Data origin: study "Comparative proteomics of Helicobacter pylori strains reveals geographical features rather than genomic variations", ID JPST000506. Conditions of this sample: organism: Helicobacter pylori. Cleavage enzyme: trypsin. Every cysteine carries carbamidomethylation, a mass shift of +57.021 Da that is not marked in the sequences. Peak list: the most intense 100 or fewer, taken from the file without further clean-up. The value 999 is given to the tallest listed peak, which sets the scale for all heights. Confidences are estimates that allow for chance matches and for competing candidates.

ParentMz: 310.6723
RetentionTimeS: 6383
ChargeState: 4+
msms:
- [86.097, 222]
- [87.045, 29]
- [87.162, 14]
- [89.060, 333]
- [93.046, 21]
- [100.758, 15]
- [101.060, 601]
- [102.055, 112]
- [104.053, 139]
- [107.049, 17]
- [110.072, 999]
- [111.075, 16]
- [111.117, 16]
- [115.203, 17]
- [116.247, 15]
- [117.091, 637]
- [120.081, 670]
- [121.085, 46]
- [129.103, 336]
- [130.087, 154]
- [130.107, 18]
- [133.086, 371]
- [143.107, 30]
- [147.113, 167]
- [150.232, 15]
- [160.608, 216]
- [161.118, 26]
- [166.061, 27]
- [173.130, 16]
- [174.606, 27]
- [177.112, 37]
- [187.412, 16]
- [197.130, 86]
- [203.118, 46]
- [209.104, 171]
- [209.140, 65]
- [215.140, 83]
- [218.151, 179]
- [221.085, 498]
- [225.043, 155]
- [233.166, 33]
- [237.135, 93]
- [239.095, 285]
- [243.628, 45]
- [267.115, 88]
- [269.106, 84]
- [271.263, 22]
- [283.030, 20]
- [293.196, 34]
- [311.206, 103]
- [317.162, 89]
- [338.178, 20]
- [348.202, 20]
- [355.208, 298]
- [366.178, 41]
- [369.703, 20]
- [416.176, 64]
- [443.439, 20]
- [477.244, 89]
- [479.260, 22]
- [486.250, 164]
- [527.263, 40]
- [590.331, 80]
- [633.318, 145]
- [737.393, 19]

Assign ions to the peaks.
86.10	imm. L/I
102.06	imm. E
104.05	imm. M
110.07	imm. H
111.08	imm. H 13C
120.08	imm. F
121.09	imm. F 13C
129.10	y1-H2O
130.09	y1-NH3
130.11	y1-H2O 13C
147.11	y1
174.61	b3-NH3++
209.10	internal-HA
209.14	internal-VH-CO
218.15	y2
237.14	internal-VH
243.63	y4++
269.11	internal-MH
317.16	y5++
338.18	y8+++
348.20	b3-NH3
355.21	y3
366.18	internal-VHE
416.18	internal-FMH
477.24	b4-NH3
479.26	internal-VHEL
486.25	y4
527.26	internal-HELF
590.33	b5-NH3
633.32	y5
737.39	b6-NH3

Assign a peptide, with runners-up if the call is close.
KVHELFMHAK (0.99)

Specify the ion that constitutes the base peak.
The signal at m/z 110.072 corresponds to imm. H, namely the immonium ion of histidine.